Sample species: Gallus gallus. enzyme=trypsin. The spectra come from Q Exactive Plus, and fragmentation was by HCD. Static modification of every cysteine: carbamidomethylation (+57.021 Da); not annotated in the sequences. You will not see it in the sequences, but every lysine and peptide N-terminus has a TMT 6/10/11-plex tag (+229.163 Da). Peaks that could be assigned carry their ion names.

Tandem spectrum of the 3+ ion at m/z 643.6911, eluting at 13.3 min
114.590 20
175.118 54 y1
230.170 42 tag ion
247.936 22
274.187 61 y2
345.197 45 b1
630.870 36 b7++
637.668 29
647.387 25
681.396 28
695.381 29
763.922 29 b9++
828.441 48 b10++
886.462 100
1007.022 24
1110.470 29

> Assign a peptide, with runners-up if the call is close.
DYQGPLKEHEVR
P(correct): 99%

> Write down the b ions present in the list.
b1, b7, b9 and b10.

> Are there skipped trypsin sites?
Number missed: 1, directly after K7.